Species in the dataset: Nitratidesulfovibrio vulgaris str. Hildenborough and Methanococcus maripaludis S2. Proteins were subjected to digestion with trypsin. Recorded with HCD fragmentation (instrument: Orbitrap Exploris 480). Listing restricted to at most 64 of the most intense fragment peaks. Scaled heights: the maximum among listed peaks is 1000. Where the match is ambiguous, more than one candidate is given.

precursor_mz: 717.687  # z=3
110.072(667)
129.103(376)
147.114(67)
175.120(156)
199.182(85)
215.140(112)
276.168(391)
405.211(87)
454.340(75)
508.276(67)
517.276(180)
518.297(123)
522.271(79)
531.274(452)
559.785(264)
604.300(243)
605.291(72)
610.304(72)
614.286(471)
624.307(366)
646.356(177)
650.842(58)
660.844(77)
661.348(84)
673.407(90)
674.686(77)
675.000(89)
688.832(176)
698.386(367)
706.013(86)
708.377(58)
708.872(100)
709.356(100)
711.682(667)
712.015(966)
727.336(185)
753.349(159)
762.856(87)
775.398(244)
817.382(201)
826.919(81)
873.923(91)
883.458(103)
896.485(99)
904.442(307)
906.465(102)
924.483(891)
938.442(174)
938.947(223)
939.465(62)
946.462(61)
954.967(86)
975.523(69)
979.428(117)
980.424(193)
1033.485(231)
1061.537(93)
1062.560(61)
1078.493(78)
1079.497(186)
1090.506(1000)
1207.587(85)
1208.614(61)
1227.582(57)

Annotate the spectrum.
ion	m/z
imm. H	110.07
y1+	175.12
a2+	215.14
y2+	276.17
y3+	405.21
y4+	518.30
b9-H2O++	522.27
b9++	531.27
b10++	559.79
y10++	614.29
b11++	624.31
y5+	646.36
b12++	688.83
b6+	698.39
precursor-H2O+++	711.68
precursor-NH3+++	712.02
y12++	727.34
b13++	753.35
y13++	762.86
y6+	775.40
b14++	817.38
b15++	873.92
a8+	896.49
y7+	904.44
b8-H2O+	906.47
b8+	924.48
b16++	938.44
b16++ M+1	938.95
y16++	954.97
y8+	1033.49
b9+	1061.54
y9+	1090.51

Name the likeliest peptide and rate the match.
EIERVAPEHGEEEQLETR (confidence 0.99)

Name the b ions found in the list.
b6, b8, b9, b10, b11, b12, b13, b14, b15 and b16.